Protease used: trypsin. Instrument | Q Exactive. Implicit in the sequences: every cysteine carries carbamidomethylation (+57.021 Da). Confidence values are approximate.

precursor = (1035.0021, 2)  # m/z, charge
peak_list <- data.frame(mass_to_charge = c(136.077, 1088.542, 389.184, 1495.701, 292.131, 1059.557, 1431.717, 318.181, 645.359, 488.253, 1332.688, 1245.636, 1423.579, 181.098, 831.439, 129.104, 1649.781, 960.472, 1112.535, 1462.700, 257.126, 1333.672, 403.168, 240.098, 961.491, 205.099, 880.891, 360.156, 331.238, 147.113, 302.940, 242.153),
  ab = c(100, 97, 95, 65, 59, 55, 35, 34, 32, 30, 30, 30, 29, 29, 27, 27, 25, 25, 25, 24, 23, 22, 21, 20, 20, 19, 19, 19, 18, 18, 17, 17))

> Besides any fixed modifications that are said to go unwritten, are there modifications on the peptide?
No, there is none to report.

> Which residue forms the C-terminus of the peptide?
K, that is, lysine.

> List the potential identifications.
YQQSTESSVVEWANEALK, high, 99%

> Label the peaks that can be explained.
129.104 y1-H2O, 136.077 immonium Y, 147.113 y1, 292.131 b2, 331.238 y3, 403.168 b3-NH3, 645.359 y6, 831.439 y7, 960.472 y8, 1059.557 y9, 1245.636 y11, 1332.688 y12, 1649.781 y15